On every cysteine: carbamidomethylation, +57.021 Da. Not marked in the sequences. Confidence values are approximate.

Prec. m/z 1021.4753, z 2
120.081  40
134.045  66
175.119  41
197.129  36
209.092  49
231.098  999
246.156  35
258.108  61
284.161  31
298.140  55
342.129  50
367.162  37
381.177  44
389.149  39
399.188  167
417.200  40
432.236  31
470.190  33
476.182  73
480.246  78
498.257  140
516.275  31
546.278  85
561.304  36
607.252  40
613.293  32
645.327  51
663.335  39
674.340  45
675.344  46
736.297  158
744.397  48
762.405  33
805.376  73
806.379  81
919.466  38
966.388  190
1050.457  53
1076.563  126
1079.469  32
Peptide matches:
1. DSITVFVSNLPYSMQEPD	probable, 90%
PTMs: none
Molecular formula: C90H136N20O32S
Calculated monoisotopic mass: 2040.9350 Da
Mass error: +0.5 ppm
Intensity explained: 73%
Bond coverage: 7 of 17
Protein: Spliceosome associated factor 3, U4/U6 recycling protein (SART3, Q15020)
Protein positions: 702-719
Protein's organism: Homo sapiens
Observed mass: 2040.936 Da
Residues whose order the peaks leave open: D1-T4, V5-F6, S8-N9, P11-E16
Annotated peaks: 231.098 y2 | 966.388 y8 | 399.188 b4-18 | 736.297 int PYSMQE | 498.257 b5-18 | 1076.563 b10 | 476.182 int SMQE | 134.045 y1 | 258.108 int QE | 298.140 b3-18 | 645.327 b6-18 | 342.129 y3-18 | 744.397 b7-18 | 120.081 imm(F) | 607.252 int PYSMQ | 417.200 b4 | 389.149 int MQE | 663.335 b6 | 762.405 b7 | 470.190 y4-18 | 1079.469 y9

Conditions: Source species: Homo sapiens. Frag. method: HCD.